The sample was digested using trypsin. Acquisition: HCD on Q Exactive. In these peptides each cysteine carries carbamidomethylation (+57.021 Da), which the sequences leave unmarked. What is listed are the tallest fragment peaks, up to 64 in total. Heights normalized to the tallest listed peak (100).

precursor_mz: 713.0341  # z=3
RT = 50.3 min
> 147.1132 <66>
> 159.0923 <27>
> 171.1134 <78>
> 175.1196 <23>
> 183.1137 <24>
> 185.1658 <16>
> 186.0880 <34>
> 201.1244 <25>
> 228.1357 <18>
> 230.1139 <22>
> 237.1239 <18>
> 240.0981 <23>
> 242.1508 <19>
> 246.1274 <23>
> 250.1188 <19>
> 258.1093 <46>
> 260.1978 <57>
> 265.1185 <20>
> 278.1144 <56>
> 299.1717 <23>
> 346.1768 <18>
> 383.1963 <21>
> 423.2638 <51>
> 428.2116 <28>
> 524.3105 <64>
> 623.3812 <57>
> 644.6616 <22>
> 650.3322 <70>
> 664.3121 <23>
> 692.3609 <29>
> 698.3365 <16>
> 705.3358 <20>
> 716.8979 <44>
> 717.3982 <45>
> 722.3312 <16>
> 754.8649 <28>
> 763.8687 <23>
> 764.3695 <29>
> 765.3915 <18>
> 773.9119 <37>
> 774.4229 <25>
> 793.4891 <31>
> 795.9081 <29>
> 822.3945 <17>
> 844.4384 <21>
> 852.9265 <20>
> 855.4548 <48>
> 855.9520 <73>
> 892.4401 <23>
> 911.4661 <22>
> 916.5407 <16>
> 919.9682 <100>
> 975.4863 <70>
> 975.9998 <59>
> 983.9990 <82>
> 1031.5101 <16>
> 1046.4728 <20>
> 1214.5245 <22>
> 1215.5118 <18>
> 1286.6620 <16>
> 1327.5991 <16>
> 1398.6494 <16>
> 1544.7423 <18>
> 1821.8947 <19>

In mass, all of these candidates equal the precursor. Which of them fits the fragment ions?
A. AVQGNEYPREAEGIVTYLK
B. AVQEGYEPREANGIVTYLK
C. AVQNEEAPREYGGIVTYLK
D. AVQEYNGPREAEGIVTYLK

The answer is D. A count of matched b and y ions gives 10 for A, 12 for B, 10 for C and 14 for D.

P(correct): 99%
Matched peaks: 147.1132 -> y1, 171.1134 -> b2, 183.1137 -> int VT-H2O, 201.1244 -> int VT, 228.1357 -> int VQ, 230.1139 -> int QE-CO, 237.1239 -> int TY-CO, 240.0981 -> int QE-H2O, 250.1188 -> int YN-CO, 258.1093 -> int QE, 260.1978 -> y2, 265.1185 -> int TY, 278.1144 -> int YN, 299.1717 -> b3, 423.2638 -> y3, 428.2116 -> b4, 524.3105 -> y4, 623.3812 -> y5, 664.3121 -> b12-NH3^2+, 716.8979 -> y13^2+, 717.3982 -> y13^2+ M+1, 765.3915 -> y14-NH3^2+, 773.9119 -> y14^2+, 793.4891 -> y7, 855.4548 -> y15^2+, 855.9520 -> y15^2+ M+1, 911.4661 -> y16-NH3^2+, 919.9682 -> y16^2+, 975.4863 -> y17-NH3^2+, 983.9990 -> y17^2+, 1327.5991 -> b12-NH3, 1821.8947 -> y16-NH3